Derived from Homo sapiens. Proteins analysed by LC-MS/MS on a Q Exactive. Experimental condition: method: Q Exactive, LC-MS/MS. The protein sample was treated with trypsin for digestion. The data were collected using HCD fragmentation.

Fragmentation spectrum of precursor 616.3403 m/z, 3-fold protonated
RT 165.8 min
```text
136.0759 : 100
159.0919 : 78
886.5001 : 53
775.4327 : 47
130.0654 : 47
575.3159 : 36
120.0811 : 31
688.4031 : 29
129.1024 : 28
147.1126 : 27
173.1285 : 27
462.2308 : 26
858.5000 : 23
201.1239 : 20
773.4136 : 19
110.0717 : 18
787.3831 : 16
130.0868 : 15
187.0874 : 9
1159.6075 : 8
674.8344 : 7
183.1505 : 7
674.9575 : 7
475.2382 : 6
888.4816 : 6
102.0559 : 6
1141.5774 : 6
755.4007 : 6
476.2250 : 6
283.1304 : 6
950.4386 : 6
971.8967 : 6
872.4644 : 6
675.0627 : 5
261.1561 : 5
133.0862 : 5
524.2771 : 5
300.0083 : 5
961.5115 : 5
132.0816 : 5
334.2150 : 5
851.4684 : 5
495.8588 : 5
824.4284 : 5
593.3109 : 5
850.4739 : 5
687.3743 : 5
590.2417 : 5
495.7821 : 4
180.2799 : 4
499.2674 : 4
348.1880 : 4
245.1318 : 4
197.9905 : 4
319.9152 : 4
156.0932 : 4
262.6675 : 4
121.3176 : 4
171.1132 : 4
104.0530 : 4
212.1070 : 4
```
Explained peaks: 147.1126 [y1], 261.1561 [y2], 348.1880 [y3], 462.2308 [y4], 575.3159 [y5], 688.4031 [y6], 775.4327 [y7], 961.5115 [y8], 201.1239 [b2], 773.4136 [b7], 886.5001 [b8], 1159.6075 [b10], 129.1024 [y1-18], 130.0868 [y1-17], 755.4007 [b7-18], 173.1285 [a2], 858.5000 [a8], 102.0559 [Imm-E], 159.0919 [Imm-W]
Potential peptides:
  VTERTVSLWSLINSNK - almost certain, 99%
Modifications: none; Calculated mass: 1845.9949 Da; Precursor mass error: +2.3 ppm; Share of listed intensity explained: 53%; From protein: Myotubularin (MTM1, Q13496); Species: Homo sapiens; Observed mass: 1845.999 Da; Residues the ladder does not order: V1-T2, E3-S7